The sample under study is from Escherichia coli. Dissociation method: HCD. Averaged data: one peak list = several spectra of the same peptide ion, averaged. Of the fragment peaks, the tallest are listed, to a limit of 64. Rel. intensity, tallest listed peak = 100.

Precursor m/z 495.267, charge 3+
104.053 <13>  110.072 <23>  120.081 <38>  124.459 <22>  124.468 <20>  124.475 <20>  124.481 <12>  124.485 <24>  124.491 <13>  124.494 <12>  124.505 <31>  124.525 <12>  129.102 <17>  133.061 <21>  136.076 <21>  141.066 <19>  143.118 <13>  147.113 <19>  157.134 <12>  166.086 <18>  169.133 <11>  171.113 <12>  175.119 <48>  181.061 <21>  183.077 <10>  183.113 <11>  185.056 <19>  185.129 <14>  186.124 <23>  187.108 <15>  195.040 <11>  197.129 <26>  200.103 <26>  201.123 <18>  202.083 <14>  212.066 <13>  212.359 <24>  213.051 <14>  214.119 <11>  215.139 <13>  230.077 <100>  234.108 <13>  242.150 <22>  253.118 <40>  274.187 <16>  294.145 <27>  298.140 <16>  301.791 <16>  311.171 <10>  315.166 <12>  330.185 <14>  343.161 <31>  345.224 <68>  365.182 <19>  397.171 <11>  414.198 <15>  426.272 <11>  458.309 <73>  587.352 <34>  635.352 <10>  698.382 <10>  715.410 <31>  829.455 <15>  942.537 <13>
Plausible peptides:
1. DNIAQLNQEIAVR (prob. 99%)
Modifications: none; Elemental formula: C62H106N20O22; Monoisotopic mass: 1482.7791 Da; Protein match: Aerobic respiration control sensor protein ArcB (arcB, P0AEC3); Residues the ladder does not order: D1-N2
Assigned peaks: 175.119 [y1] | 202.083 [a2] | 212.066 [b2-H2O] | 213.051 [b2-NH3] | 230.077 [b2] | 274.187 [y2] | 315.166 [a3] | 343.161 [b3] | 345.224 [y3] | 397.171 [b4-NH3] | 414.198 [b4] | 426.272 [int(IAQL)] | 458.309 [y4] | 587.352 [y5] | 698.382 [y6-NH3] | 715.410 [y6] | 829.455 [y7] | 942.537 [y8]